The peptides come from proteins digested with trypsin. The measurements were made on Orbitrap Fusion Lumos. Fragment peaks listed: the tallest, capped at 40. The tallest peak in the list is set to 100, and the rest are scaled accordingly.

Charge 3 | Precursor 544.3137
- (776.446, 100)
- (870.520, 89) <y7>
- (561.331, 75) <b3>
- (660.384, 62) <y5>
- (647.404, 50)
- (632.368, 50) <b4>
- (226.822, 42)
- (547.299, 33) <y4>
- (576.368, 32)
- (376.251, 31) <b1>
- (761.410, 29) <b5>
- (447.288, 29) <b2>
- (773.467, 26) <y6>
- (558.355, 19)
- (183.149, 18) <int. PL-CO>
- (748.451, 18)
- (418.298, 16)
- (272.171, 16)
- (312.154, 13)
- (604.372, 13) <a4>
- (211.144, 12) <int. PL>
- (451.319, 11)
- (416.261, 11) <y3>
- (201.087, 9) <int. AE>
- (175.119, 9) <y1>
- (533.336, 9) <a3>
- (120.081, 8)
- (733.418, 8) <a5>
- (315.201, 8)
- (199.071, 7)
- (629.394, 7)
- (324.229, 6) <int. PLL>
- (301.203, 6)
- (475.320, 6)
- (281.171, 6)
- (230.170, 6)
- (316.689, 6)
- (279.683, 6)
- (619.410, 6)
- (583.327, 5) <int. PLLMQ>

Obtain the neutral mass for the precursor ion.
From (m/z − 1.00728) × 3 we get 1629.919 Da.

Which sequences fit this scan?
(tmtpro)-AANAEPLLMQIR
ID confidence: firm, 99%

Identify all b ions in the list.
b1, b2, b3, b4 and b5.

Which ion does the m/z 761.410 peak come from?
m/z 761.410: b5, the first 5 residues (AANAE), charge 1+.

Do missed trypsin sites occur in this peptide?
None were missed.

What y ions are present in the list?
y1, y3, y4, y5, y6 and y7.